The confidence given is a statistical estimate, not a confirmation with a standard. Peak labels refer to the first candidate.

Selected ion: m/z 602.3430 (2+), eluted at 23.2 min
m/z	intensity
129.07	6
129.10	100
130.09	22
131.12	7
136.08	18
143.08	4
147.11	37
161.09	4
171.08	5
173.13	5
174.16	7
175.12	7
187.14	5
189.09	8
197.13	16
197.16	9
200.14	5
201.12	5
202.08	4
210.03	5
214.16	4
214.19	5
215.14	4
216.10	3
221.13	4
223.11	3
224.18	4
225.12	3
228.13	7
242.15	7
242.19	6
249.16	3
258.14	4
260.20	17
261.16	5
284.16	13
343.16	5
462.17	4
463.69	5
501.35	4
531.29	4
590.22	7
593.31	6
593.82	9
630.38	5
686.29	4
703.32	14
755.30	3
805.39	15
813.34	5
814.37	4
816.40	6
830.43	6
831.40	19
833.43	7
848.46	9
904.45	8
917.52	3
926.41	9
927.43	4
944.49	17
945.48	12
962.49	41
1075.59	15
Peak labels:
147.11,y1 +K
260.20,y2 +I
501.35,y4 +QI
630.38,y5 +E
848.46,y7 +SM
962.49,y8 +N
1075.59,y9 +I
242.19,b2 +KI
831.40,b7
944.49,b8 +I
129.10,y1-H2O
130.09,y1-NH3
830.43,y7-H2O
945.48,y8-NH3
224.18,b2-H2O
814.37,b7-NH3
214.19,a2
593.82,precursor-NH3^2
462.17,internal NSME
Hits:
- KINSMEQIIK 99%
Modified residues: none; Formula: C52H94N14O16S; Calculated monoisotopic mass: 1202.6693 Da; Mass error: +1.8 ppm; Explained intensity: 54%; Cleavages seen: 8 of 9; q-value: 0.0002

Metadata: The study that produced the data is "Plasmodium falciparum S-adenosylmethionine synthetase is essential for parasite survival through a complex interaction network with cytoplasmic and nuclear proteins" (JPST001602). Conditions of this sample: organism: Plasmodium falciparum; strain: NF54; extract: streptavidin pull-down of biotinylated proteins; method: nanoLC-MS/MS Orbitrap Exploris 480 DDA positive mode. enzyme=trypsin. Fragmentation by HCD.